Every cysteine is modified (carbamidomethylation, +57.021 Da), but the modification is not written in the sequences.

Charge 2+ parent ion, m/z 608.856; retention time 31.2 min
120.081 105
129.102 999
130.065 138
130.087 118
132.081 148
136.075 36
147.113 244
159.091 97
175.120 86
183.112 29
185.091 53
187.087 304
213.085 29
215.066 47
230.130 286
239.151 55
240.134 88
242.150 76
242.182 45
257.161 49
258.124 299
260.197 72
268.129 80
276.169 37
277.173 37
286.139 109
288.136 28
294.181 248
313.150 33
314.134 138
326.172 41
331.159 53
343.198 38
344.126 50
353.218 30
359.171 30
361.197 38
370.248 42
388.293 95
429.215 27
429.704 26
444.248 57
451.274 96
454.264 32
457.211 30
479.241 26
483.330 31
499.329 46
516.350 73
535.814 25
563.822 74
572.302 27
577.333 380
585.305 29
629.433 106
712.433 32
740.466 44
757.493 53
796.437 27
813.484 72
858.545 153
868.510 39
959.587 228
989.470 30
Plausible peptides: {"AWTTQLQKLK": 0.99}
Mods: none; Matched intensity: 51%; Measured neutral mass: 1215.697 Da
Assigned peaks:
* 129.10 = y1-18
* 130.09 = y1-17
* 147.11 = y1
* 159.09 = imm. W
* 230.13 = a2
* 258.12 = b2
* 260.20 = y2
* 313.15 = TTQ-18 internal
* 331.16 = TTQ internal
* 343.20 = TQL internal
* 359.17 = b3
* 370.25 = LQK internal
* 388.29 = y3
* 444.25 = TTQL internal
* 483.33 = LQKL internal
* 499.33 = y4-17
* 516.35 = y4
* 629.43 = y5
* 740.47 = y6-17
* 757.49 = y6
* 858.55 = y7
* 959.59 = y8

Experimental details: Sample details: run type: standard. Spectra were acquired by HCD fragmentation. Source: synthetic peptides.